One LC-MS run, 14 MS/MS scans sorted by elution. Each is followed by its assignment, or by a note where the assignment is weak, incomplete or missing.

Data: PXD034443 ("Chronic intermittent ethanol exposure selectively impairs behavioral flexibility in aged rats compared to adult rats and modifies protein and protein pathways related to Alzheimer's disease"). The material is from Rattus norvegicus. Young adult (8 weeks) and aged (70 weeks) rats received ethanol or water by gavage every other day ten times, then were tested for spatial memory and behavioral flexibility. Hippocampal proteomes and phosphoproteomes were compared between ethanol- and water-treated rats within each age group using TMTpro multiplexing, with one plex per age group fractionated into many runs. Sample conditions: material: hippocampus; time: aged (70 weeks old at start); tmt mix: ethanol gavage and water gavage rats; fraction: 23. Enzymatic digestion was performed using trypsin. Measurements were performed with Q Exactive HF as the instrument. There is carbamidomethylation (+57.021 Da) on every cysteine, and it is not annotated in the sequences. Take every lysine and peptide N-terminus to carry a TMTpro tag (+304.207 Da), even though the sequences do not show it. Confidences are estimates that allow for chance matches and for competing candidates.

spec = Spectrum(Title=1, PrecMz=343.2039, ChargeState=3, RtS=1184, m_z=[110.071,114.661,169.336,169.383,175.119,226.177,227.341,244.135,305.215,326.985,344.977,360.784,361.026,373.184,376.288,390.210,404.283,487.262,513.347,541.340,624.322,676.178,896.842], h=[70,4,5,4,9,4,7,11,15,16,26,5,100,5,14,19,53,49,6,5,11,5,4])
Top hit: none found

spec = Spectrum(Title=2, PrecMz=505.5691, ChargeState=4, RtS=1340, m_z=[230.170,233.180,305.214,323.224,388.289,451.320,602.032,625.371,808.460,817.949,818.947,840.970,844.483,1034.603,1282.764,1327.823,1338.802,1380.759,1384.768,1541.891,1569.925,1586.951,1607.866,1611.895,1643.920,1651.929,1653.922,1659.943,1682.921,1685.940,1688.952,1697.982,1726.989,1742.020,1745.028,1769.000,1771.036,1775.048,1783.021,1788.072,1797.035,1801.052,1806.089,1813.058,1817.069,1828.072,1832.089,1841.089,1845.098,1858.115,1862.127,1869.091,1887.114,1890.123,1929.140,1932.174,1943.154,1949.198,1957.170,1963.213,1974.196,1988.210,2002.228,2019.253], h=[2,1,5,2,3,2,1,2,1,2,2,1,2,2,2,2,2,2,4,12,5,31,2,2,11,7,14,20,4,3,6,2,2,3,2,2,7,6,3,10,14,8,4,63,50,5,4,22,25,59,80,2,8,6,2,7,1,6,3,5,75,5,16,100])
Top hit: no confident match

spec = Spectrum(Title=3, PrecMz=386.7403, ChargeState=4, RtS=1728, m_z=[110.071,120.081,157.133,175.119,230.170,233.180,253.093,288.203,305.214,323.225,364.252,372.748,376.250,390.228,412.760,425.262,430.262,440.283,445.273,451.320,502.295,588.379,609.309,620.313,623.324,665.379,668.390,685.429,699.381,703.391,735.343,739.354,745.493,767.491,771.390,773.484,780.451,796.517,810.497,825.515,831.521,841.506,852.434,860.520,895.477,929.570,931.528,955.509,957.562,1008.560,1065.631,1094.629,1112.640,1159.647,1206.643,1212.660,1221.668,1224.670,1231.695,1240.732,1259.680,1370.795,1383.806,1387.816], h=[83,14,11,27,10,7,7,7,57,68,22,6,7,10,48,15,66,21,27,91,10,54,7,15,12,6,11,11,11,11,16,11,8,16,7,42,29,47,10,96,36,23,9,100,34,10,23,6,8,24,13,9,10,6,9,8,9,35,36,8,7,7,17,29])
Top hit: unknown

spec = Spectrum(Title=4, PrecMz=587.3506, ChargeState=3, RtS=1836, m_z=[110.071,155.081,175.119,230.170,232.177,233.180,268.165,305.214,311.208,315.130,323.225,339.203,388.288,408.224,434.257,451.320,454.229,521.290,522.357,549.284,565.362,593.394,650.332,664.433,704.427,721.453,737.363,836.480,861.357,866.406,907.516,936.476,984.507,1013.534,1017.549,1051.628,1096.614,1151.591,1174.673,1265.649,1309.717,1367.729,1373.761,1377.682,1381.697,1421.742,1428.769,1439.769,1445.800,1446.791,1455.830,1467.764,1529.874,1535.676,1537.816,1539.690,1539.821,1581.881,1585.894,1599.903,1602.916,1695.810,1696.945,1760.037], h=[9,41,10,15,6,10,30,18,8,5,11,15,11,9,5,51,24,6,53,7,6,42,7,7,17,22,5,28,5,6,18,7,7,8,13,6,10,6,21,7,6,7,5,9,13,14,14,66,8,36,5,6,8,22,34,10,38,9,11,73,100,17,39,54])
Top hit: EDKDVNK
Match probability: 0.70
Lower-ranked matches: EDGEKAAK, probability 0.10
What each peak is (first sequence):
| m/z | ion |
|---|---|
| 305.214 | cleaved tag |
| 434.257 | b1 |
| 451.320 | y1 |
| 521.290 | a2 |
| 549.284 | b2 |
| 565.362 | y2 |
| 664.433 | y3 |
| 1096.614 | b4 |
| 1309.717 | b6 |
| 1760.037 | precursor |

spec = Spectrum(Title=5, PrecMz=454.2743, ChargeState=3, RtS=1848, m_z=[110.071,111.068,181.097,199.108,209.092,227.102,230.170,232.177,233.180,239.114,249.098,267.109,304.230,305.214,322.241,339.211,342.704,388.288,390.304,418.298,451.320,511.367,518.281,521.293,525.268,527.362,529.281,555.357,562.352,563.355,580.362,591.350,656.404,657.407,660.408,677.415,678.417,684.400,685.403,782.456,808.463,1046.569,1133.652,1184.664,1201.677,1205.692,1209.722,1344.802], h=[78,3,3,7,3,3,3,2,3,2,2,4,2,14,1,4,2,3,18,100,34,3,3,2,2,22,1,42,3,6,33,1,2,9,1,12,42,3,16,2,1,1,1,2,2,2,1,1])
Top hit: no peptide assigned

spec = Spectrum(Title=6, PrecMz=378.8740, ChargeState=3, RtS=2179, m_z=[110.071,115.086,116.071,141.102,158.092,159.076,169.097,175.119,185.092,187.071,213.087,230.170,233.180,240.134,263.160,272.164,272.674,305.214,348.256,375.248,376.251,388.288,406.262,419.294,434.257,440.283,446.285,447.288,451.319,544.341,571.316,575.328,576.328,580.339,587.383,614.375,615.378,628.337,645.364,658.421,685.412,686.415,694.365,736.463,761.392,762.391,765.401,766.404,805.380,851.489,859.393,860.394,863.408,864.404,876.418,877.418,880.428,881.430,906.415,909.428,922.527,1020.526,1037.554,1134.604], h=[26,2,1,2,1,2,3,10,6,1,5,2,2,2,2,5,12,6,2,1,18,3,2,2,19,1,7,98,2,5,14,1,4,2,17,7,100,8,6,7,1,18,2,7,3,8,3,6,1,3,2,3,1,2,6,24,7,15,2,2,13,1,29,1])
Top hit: no confident match

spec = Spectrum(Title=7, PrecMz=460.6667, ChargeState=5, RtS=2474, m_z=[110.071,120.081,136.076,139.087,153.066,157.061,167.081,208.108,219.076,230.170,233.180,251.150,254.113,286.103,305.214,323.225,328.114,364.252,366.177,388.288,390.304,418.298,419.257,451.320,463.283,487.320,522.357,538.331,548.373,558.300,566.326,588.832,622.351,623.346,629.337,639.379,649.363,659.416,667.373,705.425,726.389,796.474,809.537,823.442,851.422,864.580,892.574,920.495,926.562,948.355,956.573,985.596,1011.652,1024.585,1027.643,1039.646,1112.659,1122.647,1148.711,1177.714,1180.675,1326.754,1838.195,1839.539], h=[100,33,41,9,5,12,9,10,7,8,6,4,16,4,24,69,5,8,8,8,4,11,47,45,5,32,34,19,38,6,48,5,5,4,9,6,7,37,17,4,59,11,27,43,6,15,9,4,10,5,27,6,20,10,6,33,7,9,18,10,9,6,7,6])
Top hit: unassigned

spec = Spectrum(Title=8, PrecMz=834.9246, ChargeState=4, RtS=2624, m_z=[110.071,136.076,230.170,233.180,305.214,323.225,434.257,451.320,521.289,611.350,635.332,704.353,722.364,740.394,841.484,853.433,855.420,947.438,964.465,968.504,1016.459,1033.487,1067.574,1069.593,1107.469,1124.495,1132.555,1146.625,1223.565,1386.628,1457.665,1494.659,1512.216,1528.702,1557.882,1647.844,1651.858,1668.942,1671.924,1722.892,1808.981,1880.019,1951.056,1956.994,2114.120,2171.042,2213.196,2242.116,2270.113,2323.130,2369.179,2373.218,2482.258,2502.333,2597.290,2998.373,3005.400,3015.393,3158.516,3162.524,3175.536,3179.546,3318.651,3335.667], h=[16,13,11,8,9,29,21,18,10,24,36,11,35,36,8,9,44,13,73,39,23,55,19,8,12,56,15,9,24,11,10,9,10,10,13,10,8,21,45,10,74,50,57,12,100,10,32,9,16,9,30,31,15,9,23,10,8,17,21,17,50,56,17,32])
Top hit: no peptide assigned

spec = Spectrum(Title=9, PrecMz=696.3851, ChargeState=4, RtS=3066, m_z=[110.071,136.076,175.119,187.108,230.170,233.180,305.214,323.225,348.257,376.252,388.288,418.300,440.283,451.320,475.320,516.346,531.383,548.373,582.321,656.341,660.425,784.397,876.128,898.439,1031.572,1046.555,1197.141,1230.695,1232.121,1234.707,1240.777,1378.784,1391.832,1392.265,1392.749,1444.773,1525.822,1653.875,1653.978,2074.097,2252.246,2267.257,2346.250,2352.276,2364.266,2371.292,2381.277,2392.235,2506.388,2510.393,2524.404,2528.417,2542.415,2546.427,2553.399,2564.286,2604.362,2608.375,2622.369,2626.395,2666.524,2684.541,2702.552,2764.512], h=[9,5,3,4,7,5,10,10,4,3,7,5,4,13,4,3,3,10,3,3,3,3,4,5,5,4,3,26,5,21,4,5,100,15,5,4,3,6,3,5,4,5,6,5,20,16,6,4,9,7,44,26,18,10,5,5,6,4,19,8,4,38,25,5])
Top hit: not identified

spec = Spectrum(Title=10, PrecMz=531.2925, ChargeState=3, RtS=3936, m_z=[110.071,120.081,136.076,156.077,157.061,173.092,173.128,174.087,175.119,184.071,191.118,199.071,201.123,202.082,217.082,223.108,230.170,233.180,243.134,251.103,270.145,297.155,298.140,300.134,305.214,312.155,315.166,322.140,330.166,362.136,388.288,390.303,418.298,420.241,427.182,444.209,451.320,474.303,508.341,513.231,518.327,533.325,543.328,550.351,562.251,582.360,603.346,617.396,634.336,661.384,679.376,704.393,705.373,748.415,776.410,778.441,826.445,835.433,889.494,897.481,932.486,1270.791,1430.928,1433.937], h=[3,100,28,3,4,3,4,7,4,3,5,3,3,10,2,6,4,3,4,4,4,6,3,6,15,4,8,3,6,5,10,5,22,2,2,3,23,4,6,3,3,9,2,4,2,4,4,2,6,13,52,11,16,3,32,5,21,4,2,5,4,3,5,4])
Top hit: unidentified

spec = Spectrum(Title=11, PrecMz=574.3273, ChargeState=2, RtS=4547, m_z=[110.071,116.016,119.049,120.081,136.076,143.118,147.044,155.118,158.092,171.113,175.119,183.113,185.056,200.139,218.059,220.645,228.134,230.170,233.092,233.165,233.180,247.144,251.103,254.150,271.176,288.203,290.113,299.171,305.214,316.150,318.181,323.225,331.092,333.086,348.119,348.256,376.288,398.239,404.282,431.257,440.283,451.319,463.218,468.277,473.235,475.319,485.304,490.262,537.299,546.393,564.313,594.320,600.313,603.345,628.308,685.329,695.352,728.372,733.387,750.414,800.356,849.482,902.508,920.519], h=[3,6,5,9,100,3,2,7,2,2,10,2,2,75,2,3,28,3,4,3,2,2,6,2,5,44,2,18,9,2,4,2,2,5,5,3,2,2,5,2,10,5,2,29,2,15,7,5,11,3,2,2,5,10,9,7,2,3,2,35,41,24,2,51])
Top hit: no confident match

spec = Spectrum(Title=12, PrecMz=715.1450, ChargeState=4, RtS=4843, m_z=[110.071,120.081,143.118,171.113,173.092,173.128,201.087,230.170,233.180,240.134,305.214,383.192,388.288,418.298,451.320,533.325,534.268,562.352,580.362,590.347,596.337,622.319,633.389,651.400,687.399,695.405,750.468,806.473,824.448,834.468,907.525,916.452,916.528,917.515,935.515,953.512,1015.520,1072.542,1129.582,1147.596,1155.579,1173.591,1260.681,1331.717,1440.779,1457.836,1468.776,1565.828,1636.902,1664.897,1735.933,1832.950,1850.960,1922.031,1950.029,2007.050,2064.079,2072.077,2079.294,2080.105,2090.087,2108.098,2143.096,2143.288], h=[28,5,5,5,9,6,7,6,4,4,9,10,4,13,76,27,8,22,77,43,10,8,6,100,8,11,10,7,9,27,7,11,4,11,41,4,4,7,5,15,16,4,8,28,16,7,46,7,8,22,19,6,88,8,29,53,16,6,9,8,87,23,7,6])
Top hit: unassigned

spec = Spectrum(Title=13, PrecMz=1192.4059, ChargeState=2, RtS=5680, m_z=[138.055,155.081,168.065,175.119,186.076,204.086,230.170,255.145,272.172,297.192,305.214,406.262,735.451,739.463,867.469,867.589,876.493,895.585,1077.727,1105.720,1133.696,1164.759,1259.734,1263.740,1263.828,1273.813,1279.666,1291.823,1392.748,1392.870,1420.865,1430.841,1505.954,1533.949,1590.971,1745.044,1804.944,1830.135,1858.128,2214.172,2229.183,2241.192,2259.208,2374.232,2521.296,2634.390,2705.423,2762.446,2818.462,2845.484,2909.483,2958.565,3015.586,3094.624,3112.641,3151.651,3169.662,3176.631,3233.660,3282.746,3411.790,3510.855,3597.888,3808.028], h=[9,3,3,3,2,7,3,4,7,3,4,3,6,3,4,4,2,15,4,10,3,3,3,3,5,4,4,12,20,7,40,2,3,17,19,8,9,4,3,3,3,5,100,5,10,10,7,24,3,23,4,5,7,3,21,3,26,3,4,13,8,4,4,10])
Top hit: no reliable match

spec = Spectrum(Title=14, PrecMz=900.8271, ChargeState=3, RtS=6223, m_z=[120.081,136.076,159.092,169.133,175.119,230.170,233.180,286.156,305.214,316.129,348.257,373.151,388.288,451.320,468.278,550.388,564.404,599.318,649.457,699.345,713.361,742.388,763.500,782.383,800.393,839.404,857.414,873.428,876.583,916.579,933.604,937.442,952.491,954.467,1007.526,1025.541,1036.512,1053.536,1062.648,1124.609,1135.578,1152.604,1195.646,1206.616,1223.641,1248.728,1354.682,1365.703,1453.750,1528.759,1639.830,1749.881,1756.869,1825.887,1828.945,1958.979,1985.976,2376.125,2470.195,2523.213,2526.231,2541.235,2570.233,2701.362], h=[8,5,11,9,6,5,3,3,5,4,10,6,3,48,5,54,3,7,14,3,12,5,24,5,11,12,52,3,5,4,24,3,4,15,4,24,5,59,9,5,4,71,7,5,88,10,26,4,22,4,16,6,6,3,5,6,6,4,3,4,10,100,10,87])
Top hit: unidentified